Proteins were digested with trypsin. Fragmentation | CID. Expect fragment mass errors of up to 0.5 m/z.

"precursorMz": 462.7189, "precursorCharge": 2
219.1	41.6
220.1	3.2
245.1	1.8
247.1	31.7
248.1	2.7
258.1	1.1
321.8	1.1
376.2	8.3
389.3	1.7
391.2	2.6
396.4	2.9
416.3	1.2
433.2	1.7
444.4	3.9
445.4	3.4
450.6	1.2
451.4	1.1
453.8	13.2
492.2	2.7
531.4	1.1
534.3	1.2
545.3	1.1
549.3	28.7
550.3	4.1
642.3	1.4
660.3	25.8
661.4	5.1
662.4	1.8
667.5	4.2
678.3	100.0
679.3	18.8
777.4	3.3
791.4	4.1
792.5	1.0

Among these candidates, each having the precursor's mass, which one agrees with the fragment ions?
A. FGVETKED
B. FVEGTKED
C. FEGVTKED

Answer: B
b and y ion matches: 10 for A, 13 for B and 10 for C.

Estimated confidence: confident
Fragment assignments:
678.3 y6
219.1 a2
247.1 b2
549.3 y5
660.3 y6-H2O
679.3 y6 isotope
453.8 p-H2O 2+
376.2 b3
550.3 y5 isotope
791.4 b7
777.4 y7
396.4 b7 2+
492.2 y4
391.2 y3
433.2 b4
534.3 b5
792.5 b7 isotope